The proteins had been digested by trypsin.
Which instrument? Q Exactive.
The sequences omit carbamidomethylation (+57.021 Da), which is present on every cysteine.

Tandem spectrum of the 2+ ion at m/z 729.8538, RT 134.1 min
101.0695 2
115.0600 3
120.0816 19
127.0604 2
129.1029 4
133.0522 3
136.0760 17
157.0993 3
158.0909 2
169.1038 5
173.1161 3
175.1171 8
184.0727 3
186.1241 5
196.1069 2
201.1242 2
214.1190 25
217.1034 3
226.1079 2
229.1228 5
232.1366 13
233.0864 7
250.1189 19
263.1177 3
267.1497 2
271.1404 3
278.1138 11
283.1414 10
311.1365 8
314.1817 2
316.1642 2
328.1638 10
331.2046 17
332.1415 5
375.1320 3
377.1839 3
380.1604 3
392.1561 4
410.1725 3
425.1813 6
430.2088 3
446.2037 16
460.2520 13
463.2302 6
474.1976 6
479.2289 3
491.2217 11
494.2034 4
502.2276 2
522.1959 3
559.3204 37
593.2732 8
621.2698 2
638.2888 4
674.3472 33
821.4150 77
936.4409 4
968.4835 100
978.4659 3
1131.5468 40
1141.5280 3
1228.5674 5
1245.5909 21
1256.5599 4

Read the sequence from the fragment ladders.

With a charge of 2+, the precursor at m/z 729.8538 amounts to 1457.693 Da as a neutral molecule.

Reading from the C-terminal end, the y series starts at water plus a proton (19.018):
y1 175.1171: +156.0993 = R
y2 232.1366: +57.0195 = G
y3 331.2046: +99.0680 = V
y4 460.2520: +129.0474 = E
y5 559.3204: +99.0684 = V
y6 674.3472: +115.0268 = D
y7 821.4150: +147.0678 = F
y8 968.4835: +147.0685 = F
y9 1131.5468: +163.0633 = Y
y10 1245.5909: +114.0441 = N
MH+ - last y ion: 213.11 = a gap consistent with G + R, or N + V

b series, N-terminal end first, starting from the mass of a proton (1.007):
b 214.1190: +213.1117 = a gap consistent with G + R, or N + V
b 328.1638: +114.0448 = N
b 491.2217: +163.0579 = Y
b 638.2888: +147.0671 = F

Reading, N- to C-terminus: <213.1117>NYFFDVEVGR (unresolved stretches are given as masses).

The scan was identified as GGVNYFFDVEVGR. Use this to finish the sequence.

213.1117: GGV, 213.111 by calculation
Its calculated mass is 1457.694 Da, and the precursor gives 1457.693.

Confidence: 99%
Ions assigned:
- 120.0816: F immonium
- 136.0760: Y immonium
- 158.0909: y1-NH3
- 175.1171: y1
- 186.1241: a3
- 196.1069: b3-H2O
- 214.1190: b3
- 232.1366: y2
- 250.1189: int NY-CO
- 271.1404: int GVN
- 278.1138: int NY
- 311.1365: b4-NH3
- 314.1817: y3-NH3
- 328.1638: b4
- 331.2046: y3
- 377.1839: int VNY
- 410.1725: int FFD
- 425.1813: int NYF
- 460.2520: y4
- 463.2302: a5
- 474.1976: b5-NH3
- 491.2217: b5
- 559.3204: y5
- 621.2698: b6-NH3
- 638.2888: b6
- 674.3472: y6
- 821.4150: y7
- 968.4835: y8
- 1131.5468: y9
- 1228.5674: y10-NH3
- 1245.5909: y10